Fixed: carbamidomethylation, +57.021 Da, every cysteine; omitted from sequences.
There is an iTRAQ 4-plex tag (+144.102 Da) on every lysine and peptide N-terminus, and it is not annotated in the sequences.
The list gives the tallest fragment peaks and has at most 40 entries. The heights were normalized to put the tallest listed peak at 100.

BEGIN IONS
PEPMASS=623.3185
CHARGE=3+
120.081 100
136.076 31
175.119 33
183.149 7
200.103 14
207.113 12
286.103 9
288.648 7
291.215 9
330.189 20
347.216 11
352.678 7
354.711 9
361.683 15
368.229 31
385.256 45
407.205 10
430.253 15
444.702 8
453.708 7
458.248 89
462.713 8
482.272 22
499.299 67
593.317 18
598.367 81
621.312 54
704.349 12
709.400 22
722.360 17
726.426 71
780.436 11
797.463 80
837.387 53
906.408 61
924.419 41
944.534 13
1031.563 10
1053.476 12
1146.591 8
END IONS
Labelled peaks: 175.119 [y1+]; 385.256 [y3+]; 499.299 [y4+]; 598.367 [y5+]; 726.426 [y6+]; 797.463 [y7+]; 944.534 [y8+]; 1031.563 [y9+]; 1146.591 [y10+]; 330.189 [b2+]; 458.248 [b3+]; 621.312 [b4+]; 722.360 [b5+]; 837.387 [b6+]; 924.419 [b7+]; 368.229 [y3-NH3+]; 482.272 [y4-NH3+]; 709.400 [y6-NH3+]; 780.436 [y7-NH3+]; 704.349 [b5-H2O+]; 906.408 [b7-H2O+]; 1053.476 [b8-H2O+]; 430.253 [a3+]; 593.317 [a4+]; 200.103 [internal AQ]; 120.081 [immonium F]; 136.076 [immonium Y]
Best match: GQQYTDSFAQVNPLR, confident, 99%
Molecular formula: C79[13C]3H126N23[15N]O26 | Calculated mass: 1866.9346 Da | Error: -0.5 ppm | Intensity explained: 90% | Cleavages seen: 12 of 14 | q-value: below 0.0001

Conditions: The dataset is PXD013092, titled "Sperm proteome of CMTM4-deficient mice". The sample is from Mus musculus. The sample: material: sperm; itraq mix: Cmtm4 knockout and wild type. The protease used was trypsin. Spectra from Q Exactive.